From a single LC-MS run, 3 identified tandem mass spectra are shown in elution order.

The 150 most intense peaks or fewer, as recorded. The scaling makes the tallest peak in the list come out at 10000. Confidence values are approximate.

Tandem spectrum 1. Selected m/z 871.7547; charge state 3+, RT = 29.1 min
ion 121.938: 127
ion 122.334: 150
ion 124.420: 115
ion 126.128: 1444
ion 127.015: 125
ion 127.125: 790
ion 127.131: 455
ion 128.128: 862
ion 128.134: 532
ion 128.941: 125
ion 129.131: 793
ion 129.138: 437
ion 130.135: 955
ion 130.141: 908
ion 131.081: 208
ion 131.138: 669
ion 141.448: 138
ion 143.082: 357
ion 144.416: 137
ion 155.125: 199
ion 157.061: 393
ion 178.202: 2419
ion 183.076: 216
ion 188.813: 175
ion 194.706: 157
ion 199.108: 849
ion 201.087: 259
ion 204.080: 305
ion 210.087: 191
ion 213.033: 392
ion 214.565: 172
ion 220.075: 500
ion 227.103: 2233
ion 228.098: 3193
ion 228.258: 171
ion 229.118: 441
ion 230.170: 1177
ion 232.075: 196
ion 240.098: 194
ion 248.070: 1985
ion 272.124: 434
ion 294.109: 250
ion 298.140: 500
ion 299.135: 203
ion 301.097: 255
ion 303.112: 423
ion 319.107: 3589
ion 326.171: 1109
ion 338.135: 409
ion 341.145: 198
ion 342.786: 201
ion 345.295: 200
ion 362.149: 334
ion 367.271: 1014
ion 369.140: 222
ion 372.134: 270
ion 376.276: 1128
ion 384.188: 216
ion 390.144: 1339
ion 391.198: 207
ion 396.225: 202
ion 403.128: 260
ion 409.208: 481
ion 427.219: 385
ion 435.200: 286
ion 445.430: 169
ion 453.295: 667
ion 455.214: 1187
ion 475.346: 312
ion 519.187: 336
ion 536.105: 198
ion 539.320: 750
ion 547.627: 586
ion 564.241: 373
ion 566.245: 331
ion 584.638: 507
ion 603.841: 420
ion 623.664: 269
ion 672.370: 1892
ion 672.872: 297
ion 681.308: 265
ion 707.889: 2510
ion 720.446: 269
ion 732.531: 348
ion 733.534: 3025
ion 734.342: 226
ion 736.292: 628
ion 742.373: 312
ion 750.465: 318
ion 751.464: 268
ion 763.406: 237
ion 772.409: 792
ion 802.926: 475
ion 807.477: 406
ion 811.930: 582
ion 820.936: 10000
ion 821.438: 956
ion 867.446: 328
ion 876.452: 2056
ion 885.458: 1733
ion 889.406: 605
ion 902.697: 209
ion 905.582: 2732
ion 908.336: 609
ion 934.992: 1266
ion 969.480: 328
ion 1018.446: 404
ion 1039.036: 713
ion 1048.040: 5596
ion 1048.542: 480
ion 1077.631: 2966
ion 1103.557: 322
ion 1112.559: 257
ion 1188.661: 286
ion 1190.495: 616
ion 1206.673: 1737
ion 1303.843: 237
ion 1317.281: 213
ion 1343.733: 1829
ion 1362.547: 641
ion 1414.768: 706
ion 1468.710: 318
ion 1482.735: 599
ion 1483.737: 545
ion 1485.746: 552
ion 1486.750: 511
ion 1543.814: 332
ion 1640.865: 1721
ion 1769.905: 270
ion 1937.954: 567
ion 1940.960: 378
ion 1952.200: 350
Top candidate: SC(+57.02)AAEPEVEPEAHEGDGDK(+229.16)K(+229.16)
Reliability: confident, 99%
Chemical formula: C103[13C]8H175N27[15N]2O41S
Mass error: -0.3 ppm
Explained intensity: 75%
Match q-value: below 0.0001
From protein: Hepatoma-derived growth factor (Hdgf, P51859)
Residues: 107-126
Organism: Mus musculus
Order taken from the database: S1-C2, P6-E7, G15-D16, G17-D18
Peak labels: 820.936 is y11^2+; 1048.040 is y15^2+; 319.107 is b3; 733.534 is y2; 1077.631 is y6; 905.582 is y4; 707.889 is y9^2+; 227.103 is int(EP); 876.452 is y12-18^2+; 248.070 is b2; 672.370 is y8^2+; 1343.733 is y8; 1206.673 is y7; 885.458 is y12^2+; 1640.865 is y11; 126.128 is tag reporter; 390.144 is b4; 934.992 is y13^2+; 455.214 is int(EPEV); 230.170 is tag ion; 376.276 is y1; 326.171 is int(PEV); 367.271 is y2^2+; 821.438 is y11^2+ 13C; 130.135 is tag reporter; 130.141 is tag reporter; 128.128 is tag reporter; 199.108 is int(EP-28); 129.131 is tag reporter; 772.409 is y10^2+; 127.125 is tag reporter; 539.320 is y6^2+; 1039.036 is y15-18^2+; 1414.768 is y9; 131.138 is tag reporter; 453.295 is y4^2+; 811.930 is y11-18^2+; 128.134 is tag reporter; 220.075 is a2; 298.140 is int(AEP); 1048.542 is y15^2+ 13C; 127.131 is tag reporter; 229.118 is int(EV); 129.138 is tag reporter; 272.124 is int(AAE); 303.112 is int(C(+57.02)AA); 603.841 is y7^2+; 564.241 is int(PEAHE); 143.082 is int(AA); 519.187 is b5; 362.149 is a4; 1543.814 is y10; 1103.557 is y16-18^2+; 204.080 is int(C(+57.02)A-28); 672.872 is y8^2+ 13C; 1188.661 is y7-18; 435.200 is int(PEAH); 372.134 is b4-18; 1769.905 is y12; 681.308 is int(PEVEPE); 201.087 is int(AE); 1112.559 is y16^2+; 301.097 is b3-18; 763.406 is y10-18^2+; 183.076 is int(AE-18); 232.075 is int(C(+57.02)A)

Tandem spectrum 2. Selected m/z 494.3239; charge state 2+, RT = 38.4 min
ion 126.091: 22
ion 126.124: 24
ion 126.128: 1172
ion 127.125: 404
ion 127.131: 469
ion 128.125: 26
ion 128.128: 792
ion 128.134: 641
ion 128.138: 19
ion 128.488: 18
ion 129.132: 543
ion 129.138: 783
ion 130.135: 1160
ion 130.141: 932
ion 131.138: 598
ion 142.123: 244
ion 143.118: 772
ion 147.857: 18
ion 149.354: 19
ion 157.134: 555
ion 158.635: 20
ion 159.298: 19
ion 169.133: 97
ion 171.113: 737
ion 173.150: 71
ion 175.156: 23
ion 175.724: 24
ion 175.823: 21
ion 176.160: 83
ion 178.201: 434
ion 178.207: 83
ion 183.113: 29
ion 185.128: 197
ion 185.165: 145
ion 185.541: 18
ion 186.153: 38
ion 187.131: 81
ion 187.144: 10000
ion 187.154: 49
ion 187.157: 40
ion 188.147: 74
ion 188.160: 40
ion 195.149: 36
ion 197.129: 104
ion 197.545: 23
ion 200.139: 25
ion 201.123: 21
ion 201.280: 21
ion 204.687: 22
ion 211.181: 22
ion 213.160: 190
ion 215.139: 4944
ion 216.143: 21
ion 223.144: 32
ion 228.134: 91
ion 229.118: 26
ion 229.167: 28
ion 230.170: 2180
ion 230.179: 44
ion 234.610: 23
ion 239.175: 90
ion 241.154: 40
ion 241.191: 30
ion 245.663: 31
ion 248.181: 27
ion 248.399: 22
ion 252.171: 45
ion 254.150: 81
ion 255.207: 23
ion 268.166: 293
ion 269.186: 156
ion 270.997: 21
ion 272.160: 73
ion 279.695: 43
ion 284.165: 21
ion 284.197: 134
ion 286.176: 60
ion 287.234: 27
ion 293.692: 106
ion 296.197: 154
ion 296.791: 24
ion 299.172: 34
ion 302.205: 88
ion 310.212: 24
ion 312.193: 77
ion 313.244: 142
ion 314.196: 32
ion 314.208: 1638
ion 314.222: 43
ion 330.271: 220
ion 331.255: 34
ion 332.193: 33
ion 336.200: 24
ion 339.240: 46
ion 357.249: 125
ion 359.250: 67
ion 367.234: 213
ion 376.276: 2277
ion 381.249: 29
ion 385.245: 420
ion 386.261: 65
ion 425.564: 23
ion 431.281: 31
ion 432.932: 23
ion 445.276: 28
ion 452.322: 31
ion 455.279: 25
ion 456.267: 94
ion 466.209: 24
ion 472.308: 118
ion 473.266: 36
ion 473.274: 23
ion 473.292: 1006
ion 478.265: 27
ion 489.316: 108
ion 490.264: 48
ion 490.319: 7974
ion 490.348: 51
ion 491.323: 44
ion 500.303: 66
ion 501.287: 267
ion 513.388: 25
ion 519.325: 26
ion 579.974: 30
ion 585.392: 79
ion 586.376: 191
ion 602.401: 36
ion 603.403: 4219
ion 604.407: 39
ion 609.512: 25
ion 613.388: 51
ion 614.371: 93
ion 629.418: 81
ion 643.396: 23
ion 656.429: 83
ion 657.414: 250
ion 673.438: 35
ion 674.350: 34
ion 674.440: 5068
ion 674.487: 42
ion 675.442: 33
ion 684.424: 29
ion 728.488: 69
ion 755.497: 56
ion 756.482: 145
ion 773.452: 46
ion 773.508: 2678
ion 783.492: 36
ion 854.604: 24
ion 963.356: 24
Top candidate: TIVAINK(+229.16)
Reliability: confident, 99%
Chemical formula: C42[13C]4H83N10[15N]O12
Mass error: +0.5 ppm
Explained intensity: 91%
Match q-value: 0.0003
From protein: Electron transfer flavoprotein subunit alpha, mitochondrial (Etfa, Q99LC5)
Residues: 295-301
Organism: Mus musculus
Order taken from the database: T1-I2
Peak labels: 187.144 is a2; 490.319 is y2; 674.440 is y4; 215.139 is b2; 603.403 is y3; 773.508 is y5; 376.276 is y1; 230.170 is tag ion; 314.208 is b3; 126.128 is tag reporter; 130.135 is tag reporter; 473.292 is y2-17; 130.141 is tag reporter; 128.128 is tag reporter; 129.138 is tag reporter; 143.118 is int(VA-28); 171.113 is int(VA); 128.134 is tag reporter; 131.138 is tag reporter; 157.134 is int(AI-28); 129.132 is tag reporter; 127.131 is tag reporter; 385.245 is b4; 127.125 is tag reporter; 657.414 is y4-17; 367.234 is b4-18; 185.128 is int(AI); 586.376 is y3-17; 213.160 is int(IV); 296.197 is b3-18; 185.165 is int(IV-28); 756.482 is y5-17; 284.197 is int(IVA); 357.249 is a4; 472.308 is y2-18; 197.129 is b2-18; 228.134 is int(IN); 656.429 is y4-18; 585.392 is y3-18; 188.147 is a2 13C; 359.250 is y1-17; 491.323 is y2 13C; 604.407 is y3 13C; 299.172 is int(AIN); 675.442 is y4 13C; 128.125 is tag reporter; 200.139 is int(IN-28); 126.124 is tag reporter; 216.143 is b2 13C; 128.138 is tag reporter

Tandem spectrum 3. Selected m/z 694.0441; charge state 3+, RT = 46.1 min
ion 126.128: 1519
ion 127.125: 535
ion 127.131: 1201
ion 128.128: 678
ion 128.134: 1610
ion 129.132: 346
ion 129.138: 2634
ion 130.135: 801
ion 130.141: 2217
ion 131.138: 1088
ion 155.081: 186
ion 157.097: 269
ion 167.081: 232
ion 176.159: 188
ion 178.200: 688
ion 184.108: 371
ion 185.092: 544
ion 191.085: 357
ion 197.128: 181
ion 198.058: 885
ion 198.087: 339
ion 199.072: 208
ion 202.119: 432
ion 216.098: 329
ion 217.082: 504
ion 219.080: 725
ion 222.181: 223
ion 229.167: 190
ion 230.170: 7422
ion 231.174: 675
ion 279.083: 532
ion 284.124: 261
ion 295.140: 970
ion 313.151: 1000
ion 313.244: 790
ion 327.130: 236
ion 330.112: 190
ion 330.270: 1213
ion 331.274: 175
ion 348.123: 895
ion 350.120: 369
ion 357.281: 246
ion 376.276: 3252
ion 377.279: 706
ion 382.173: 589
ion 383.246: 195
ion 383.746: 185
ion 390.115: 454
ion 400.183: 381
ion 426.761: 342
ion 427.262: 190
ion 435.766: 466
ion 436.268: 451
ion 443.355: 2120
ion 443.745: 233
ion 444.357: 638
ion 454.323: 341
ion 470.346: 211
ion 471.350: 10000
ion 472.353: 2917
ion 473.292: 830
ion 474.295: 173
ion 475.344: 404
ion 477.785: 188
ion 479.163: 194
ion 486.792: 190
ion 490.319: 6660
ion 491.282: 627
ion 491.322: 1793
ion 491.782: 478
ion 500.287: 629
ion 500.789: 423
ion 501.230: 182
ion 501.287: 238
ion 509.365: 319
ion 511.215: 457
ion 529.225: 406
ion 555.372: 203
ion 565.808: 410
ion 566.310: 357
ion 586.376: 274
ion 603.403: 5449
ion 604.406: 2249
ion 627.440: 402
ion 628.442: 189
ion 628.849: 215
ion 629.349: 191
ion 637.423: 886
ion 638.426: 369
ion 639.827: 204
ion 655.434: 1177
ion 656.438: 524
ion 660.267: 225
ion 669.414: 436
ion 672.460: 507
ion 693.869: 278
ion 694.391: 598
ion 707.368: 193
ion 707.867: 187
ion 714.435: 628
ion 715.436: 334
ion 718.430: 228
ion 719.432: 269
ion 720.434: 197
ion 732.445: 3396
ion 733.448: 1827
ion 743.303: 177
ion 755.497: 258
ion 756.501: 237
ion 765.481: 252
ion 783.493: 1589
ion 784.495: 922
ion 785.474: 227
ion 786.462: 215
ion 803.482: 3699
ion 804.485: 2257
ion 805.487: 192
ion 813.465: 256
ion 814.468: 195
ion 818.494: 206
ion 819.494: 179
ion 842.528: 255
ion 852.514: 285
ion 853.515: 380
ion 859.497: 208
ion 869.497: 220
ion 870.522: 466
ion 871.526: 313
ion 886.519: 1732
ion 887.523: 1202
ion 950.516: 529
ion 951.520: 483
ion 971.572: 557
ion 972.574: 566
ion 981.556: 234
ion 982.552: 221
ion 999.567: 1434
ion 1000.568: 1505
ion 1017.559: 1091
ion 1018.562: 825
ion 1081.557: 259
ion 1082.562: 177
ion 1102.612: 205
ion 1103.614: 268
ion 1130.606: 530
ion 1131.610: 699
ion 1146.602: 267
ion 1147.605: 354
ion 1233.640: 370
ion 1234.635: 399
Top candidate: K(+229.16)LPSQSEMM(+15.99)AEINK(+229.16)
Reliability: probable, 90%
Alternatives: (+229.16)-KLPSQSEMM(+15.99)AEINK(+229.16) - unlikely, 5%
Localization is not certain.
Chemical formula: C83[13C]8H156N20[15N]2O28S2
Mass error: -0.3 ppm
Explained intensity: 89%
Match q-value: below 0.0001
From protein: Flavin-containing monooxygenase 5 (Fmo5, P97872)
Residues: 398-411
Organism: Mus musculus
Order taken from the database: K1-L2, P3-S4
Peak labels (first sequence): 471.350 is b2; 230.170 is tag ion; 490.319 is y2; 603.403 is y3; 803.482 is y5; 732.445 is y4; 376.276 is y1; 472.353 is b2 13C; 129.138 is tag reporter; 804.485 is y5 13C; 604.406 is y3 13C; 130.141 is tag reporter; 443.355 is a2; 733.448 is y4 13C; 491.322 is y2 13C; 886.519 is y6-64; 128.134 is tag reporter; 783.493 is b5; 126.128 is tag reporter; 1000.568 is b7 13C; 999.567 is b7; 330.270 is a1; 887.523 is y6-64 13C; 127.131 is tag reporter; 655.434 is b4; 1017.559 is y7-64; 131.138 is tag reporter; 313.151 is int(PSQ); 295.140 is int(PSQ-18); 784.495 is b5 13C; 348.123 is int(SEM); 637.423 is b4-18; 473.292 is y2-17; 1018.562 is y7-64 13C; 130.135 is tag reporter; 219.080 is int(M(+15.99)A); 377.279 is y1 13C; 1131.610 is b8 13C; 128.128 is tag reporter; 231.174 is tag ion 13C; 444.357 is a2 13C; 500.287 is b7^2+; 714.435 is y4-18; 491.282 is b7-18^2+; 972.574 is a7 13C; 971.572 is a7; 185.092 is int(PS); 127.125 is tag reporter; 279.083 is int(MM(+15.99)); 1130.606 is b8; 950.516 is y6; 656.438 is b4 13C; 217.082 is int(SE); 951.520 is y6 13C; 491.782 is b7-18^2+ 13C; 435.766 is b6^2+; 870.522 is b6; 436.268 is b6^2+ 13C; 500.789 is b7^2+ 13C; 565.808 is b8^2+; 529.225 is int(PSQSE); 627.440 is a4; 1234.635 is y9-64 13C; 400.183 is int(PSQS); 1233.640 is y9-64; 638.426 is b4-18 13C; 350.120 is int(MM(+15.99)A); 191.085 is int(M(+15.99)A-28); 566.310 is b8^2+ 13C; 1147.605 is y8-64 13C; 129.132 is tag reporter; 426.761 is b6-18^2+; 454.323 is b2-17; 198.087 is int(SQ-18); 715.436 is y4-18 13C; 216.098 is int(SQ); 871.526 is b6 13C; 852.514 is b6-18; 586.376 is y3-17; 157.097 is int(PS-28); 1103.614 is a8 13C; 1146.602 is y8-64; 1081.557 is y7; 755.497 is a5; 842.528 is a6; 765.481 is b5-18; 501.287 is b7^2+ 13C2; 756.501 is a5 13C; 981.556 is b7-18; 167.081 is int(PS-18); 785.474 is y5-18; 660.267 is int(PSQSEM); 982.552 is b7-18 13C; 786.462 is y5-17; 199.072 is int(SE-18); 1102.612 is a8; 383.246 is b5-18^2+; 479.163 is int(EMM(+15.99)A); 805.487 is y5 13C2; 330.112 is int(SEM-18); 427.262 is b6-18^2+ 13C; 628.442 is a4 13C; 383.746 is b5-18^2+ 13C; 1082.562 is y7 13C; 331.274 is a1 13C; 474.295 is y2-17 13C

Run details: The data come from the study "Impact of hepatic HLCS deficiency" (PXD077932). Taxonomy: Mus musculus. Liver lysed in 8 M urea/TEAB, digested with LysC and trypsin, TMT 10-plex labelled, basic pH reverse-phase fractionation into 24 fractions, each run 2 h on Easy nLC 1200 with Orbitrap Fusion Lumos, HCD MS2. Sample details: run type: fraction series; material: liver; genotype: Hlcs floxed; time: 24 h fasted; tmt mix: eGFP-injected control and iCre-injected Hlcs liver knockout; fraction: 13. Protease: trypsin. Instrument: Orbitrap Fusion Lumos; fragmentation: HCD.